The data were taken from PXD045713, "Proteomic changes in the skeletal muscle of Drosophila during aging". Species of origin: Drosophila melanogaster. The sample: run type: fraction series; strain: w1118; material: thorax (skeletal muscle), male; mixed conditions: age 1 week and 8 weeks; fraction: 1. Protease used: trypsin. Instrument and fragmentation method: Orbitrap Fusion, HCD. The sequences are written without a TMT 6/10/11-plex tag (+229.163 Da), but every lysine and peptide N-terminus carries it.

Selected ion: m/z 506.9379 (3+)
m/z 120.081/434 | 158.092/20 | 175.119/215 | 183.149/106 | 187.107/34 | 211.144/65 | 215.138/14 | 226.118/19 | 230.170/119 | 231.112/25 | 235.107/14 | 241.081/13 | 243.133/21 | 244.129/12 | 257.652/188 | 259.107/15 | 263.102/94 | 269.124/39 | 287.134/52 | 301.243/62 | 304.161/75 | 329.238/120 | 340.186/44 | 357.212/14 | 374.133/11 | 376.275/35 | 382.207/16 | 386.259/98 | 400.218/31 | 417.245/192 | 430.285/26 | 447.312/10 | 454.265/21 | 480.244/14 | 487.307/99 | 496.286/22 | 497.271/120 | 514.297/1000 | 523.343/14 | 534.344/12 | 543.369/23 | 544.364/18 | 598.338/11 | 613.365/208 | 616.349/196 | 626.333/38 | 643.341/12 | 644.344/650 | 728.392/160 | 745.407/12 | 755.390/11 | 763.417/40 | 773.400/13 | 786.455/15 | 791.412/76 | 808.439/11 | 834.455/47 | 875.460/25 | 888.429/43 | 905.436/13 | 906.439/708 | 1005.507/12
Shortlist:
#1 VGEEFDVPLER: 99%
Calculated monoisotopic mass: 1517.7929 Da
Mass error: -0.7 ppm
Bond coverage: 9 of 10
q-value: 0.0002
Observed mass: 1517.792 Da
Stretches of unproven order: none
Peak assignments:
ion	m/z
y1	175.119
y2	304.161
y3	417.245
y4	514.297
y4^2	257.652
y5	613.365
y6	728.392
y7	875.460
b1	329.238
b2	386.259
b4	644.344
b5	791.412
b6	906.439
b7	1005.507
y1-17	158.092
y2-17	287.134
y3-17	400.218
y4-18	496.286
y4-17	497.271
b4-18	626.333
b5-18	773.400
b6-18	888.429
a1	301.243
a3	487.307
a4	616.349
a5	763.417
internal PL-28	183.149
internal PL	211.144
internal LE-28	215.138
internal FD-28	235.107
internal LE	243.133
internal FD	263.102
internal PLE	340.186
F immonium	120.081
cleaved tag	230.170